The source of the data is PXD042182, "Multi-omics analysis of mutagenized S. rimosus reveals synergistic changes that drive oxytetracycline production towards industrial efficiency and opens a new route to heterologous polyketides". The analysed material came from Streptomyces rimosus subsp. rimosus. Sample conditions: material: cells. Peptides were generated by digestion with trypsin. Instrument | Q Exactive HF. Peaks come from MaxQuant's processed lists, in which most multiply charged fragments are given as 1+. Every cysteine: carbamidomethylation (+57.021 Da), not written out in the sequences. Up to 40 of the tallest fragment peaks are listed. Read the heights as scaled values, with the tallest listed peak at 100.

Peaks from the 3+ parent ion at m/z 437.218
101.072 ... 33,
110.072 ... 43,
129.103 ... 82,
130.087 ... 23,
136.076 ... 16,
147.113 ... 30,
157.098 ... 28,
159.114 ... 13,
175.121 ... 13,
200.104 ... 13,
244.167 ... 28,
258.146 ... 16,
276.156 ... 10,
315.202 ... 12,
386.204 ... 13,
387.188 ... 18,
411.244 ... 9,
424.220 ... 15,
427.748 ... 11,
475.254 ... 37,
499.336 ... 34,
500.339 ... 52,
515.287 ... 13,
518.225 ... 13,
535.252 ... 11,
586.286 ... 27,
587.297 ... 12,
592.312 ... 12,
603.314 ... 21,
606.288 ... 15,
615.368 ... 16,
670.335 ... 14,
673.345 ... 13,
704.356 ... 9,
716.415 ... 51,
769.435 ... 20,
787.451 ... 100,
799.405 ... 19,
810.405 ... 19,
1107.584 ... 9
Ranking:
* KYDQATQAQEK 0.99
Modified residues: none | Chemical formula: C55H88N16O21 | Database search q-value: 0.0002 | Organism: Streptomyces rimosus | Neutral mass: 1308.632 Da | Order not shown by the fragments: K1-Q4, A8-Q9
Fragment ions: 101.072 (imm. Q) | 129.103 (y1-H2O) | 130.087 (y1-NH3) | 136.076 (imm. Y) | 147.113 (y1) | 258.146 (y2-H2O) | 276.156 (y2) | 386.204 (y3-H2O) | 387.188 (y3-NH3) | 475.254 (y4) | 518.225 (b4-NH3) | 535.252 (b4) | 586.286 (y5-NH3) | 603.314 (y5) | 606.288 (b5) | 704.356 (y6)